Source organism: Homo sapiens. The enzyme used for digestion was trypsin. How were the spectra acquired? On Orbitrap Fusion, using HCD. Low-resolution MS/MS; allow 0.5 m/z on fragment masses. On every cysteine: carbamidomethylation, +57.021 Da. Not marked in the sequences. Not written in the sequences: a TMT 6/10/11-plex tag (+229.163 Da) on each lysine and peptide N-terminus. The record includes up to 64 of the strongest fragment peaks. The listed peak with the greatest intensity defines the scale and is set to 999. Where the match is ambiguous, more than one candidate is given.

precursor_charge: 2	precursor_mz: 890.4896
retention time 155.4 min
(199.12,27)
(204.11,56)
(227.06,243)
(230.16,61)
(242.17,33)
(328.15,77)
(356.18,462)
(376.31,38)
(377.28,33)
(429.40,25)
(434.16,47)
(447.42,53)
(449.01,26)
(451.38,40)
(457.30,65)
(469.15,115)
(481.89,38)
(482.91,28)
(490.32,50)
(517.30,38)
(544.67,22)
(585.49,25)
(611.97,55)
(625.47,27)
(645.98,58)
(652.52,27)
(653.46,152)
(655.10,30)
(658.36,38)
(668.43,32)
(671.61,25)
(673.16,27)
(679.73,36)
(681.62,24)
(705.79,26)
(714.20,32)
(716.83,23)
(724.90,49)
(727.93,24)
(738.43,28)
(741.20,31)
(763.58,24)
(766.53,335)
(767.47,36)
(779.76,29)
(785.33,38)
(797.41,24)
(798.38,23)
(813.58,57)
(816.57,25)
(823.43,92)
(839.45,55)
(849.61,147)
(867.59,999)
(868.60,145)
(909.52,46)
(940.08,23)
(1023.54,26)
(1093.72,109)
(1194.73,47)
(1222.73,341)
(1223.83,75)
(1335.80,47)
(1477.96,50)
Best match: FIYITPEELAAVAN - 99%
PTMs: only the fixed ones | Formula: C81[13C]4H131N16[15N]O24 | Monoisotopic mass: 1778.9657 Da | Precursor mass error: -0.6 ppm | Protein: DDRGK domain-containing protein 1 (DDRGK1, Q96HY6) | Position in protein: 268-281 | Species: Homo sapiens | Order not fixed by the main ion series: A13-N14
Assignments: 204.11 [y2 +AN], 816.57 [y8], 377.28 [b1 +F], 490.32 [b2 +I], 653.46 [b3 +Y], 766.53 [b4 +I], 867.59 [b5 +T], 1093.72 [b7 +PE], 1222.73 [b8 +E], 1335.80 [b9 +L], 1477.96 [b11 +AA], 356.18 [y4-H2O], 849.61 [b5-H2O], 625.47 [a3], 1194.73 [a8], 767.47 [b4 isotope], 868.60 [b5 isotope], 1223.83 [b8 isotope]